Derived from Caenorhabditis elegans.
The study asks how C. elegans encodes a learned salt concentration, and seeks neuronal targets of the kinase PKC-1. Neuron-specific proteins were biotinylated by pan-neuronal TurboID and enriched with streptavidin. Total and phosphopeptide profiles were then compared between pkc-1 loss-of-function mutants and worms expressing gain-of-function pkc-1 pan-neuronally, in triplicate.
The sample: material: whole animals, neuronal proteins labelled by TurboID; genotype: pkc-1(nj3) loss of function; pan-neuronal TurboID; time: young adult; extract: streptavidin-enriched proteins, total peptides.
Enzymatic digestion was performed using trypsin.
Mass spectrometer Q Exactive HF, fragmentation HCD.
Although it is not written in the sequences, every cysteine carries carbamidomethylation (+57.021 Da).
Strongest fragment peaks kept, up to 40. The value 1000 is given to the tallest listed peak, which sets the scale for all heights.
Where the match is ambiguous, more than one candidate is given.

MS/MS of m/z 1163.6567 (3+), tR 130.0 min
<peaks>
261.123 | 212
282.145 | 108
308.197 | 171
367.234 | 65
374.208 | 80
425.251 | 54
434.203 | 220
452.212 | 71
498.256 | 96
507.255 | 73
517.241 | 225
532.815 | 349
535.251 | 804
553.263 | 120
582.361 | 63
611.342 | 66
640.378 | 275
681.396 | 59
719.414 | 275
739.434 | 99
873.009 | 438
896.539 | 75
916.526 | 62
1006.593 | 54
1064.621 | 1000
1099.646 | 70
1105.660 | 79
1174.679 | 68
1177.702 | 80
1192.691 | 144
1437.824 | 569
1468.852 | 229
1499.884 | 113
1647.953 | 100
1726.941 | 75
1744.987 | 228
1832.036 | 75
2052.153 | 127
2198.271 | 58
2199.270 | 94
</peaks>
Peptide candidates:
* VN[-17.0265]GPTTPLATDLKPAVVSPPIPYIPAGAKPPTGLR [35%]
Fragment ions: 261.12 is internal PY, 282.15 is internal SPP, 308.20 is internal PPI, 367.23 is internal PAVV, 374.21 is internal IPY, 425.25 is internal PAGAK, 434.20 is b_5-H2O, 452.21 is b_5, 498.26 is internal PLATD, 532.82 is y_11++, 535.25 is b_6-H2O, 553.26 is b_6, 611.34 is internal PLATDL, 640.38 is y_6, 681.40 is internal PPIPYI, 719.41 is y_14++, 873.01 is y_17++, 896.54 is y_9, 916.53 is y_18++, 1006.59 is y_20-H2O++, 1064.62 is y_11, 1099.65 is y_22++, 1177.70 is y_12, 1437.82 is y_14, 1468.85 is y_29++, 1647.95 is y_16, 1726.94 is b_18-H2O, 1744.99 is precursor++, 1832.04 is y_18, 2052.15 is b_21, 2198.27 is y_22, 2199.27 is y_22 isotope